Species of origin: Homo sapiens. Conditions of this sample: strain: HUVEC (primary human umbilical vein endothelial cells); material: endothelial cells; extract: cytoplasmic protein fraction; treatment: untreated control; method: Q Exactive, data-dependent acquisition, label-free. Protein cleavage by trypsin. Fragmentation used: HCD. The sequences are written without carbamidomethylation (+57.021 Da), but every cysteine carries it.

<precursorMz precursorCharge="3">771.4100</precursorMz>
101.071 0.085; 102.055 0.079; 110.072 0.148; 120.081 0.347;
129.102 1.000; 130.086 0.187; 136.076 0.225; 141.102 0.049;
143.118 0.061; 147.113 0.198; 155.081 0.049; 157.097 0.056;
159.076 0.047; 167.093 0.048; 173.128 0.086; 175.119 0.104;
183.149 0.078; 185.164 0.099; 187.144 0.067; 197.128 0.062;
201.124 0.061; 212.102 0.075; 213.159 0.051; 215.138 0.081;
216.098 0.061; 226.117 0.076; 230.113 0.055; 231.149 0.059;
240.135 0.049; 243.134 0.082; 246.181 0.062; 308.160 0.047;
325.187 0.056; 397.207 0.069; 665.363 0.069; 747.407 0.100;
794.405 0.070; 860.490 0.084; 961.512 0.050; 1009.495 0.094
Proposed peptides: {"KFGATLEIVTDKSQEGSQFVK": "fairly confident, 90%"}
Modified residues: none; Mass error: +0.9 ppm; Share of listed intensity explained: 58%; Cleavages seen: 8 of 20; Taxon: Homo sapiens; Stretches of unproven order: K1-E7, V9-K12, S13-Q14, G16-Q18
Peaks accounted for:
101.071 0.085 [Q immonium]; 102.055 0.079 [E immonium]; 110.072 0.148 [unknown]; 120.081 0.347 [F immonium];
129.102 1.000 [y1-H2O]; 130.086 0.187 [y1-NH3]; 136.076 0.225 [unknown]; 141.102 0.049 [unknown];
143.118 0.061 [unknown]; 147.113 0.198 [y1]; 155.081 0.049 [unknown]; 157.097 0.056 [unknown];
159.076 0.047 [unknown]; 167.093 0.048 [unknown]; 173.128 0.086 [unknown]; 175.119 0.104 [unknown];
183.149 0.078 [unknown]; 185.164 0.099 [unknown]; 187.144 0.067 [unknown]; 197.128 0.062 [y3 2+];
201.124 0.061 [unknown]; 212.102 0.075 [int(GAT-H2O)]; 213.159 0.051 [unknown]; 215.138 0.081 [unknown];
216.098 0.061 [unknown]; 226.117 0.076 [unknown]; 230.113 0.055 [int(GAT)]; 231.149 0.059 [unknown];
240.135 0.049 [unknown]; 243.134 0.082 [unknown]; 246.181 0.062 [y2]; 308.160 0.047 [unknown];
325.187 0.056 [unknown]; 397.207 0.069 [unknown]; 665.363 0.069 [y6]; 747.407 0.100 [b7];
794.405 0.070 [y7]; 860.490 0.084 [b8]; 961.512 0.050 [unknown]; 1009.495 0.094 [y9]